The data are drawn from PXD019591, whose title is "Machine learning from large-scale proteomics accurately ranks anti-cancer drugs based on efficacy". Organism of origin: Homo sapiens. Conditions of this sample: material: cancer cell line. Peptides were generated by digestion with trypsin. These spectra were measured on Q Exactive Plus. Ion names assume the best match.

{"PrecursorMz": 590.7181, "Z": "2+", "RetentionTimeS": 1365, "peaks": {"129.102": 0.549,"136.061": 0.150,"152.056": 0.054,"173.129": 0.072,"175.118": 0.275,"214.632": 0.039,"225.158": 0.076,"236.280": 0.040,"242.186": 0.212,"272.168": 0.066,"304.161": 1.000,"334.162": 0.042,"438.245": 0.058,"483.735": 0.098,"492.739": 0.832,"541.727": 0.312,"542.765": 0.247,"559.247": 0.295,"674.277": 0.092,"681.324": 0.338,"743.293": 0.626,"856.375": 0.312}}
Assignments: y2 304.16; precursor-98(2+) 541.73; y5-98 559.25; y1 175.12; b2 242.19; y6-98 674.28; b2-17 225.16
Peptide call: KLS[Phospho]DAS[Phospho]DER
How sure: almost certain, 99%
Modified residues: phosphorylation on S3 and phosphorylation on S6
Calculated mass: 1179.4210 Da
Mass error: +0.5 ppm
Explained intensity: 39%
Protein: Protein FAM91A1 (FAM91A1, Q658Y4)
Location: 669-677
Organism: Homo sapiens